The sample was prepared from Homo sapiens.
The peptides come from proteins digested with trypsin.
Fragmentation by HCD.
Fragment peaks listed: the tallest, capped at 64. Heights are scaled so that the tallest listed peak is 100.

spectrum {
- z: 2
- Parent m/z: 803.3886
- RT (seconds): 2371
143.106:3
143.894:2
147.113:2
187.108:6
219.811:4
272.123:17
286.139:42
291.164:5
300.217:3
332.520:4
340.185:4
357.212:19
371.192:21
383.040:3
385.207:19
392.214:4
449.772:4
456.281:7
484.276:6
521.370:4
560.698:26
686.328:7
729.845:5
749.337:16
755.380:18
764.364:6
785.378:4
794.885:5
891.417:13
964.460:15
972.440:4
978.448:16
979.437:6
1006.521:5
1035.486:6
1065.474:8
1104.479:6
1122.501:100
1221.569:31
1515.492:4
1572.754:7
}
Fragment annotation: 147.113: y1 +K, 291.164: y3 +SG, 392.214: y4 +T, 891.417: y9, 978.448: y10 +S, 1065.474: y11 +S, 1122.501: y12 +G, 1221.569: y13 +V, 286.139: b3 +IGD, 385.207: b4 +V, 484.276: b5 +V, 187.108: y2-NH3, 1104.479: y12-H2O, 357.212: a4, 456.281: a5, 272.123: internal GDV, 371.192: internal GDVV
Peptide: IGDVVGSSGAN[Deamidated]QQTSGK
Estimated confidence: 35%
Other possibilities: IGDVVGSSGANQ[Deamidated]QTSGK, 35%; IGDVVGSSGANQQ[Deamidated]TSGK, 30%
The site of the modification is ambiguous.
Source protein: Phospholipase A-2-activating protein (PLAA, Q9Y263)
Location: 377-393
Protein's organism: Homo sapiens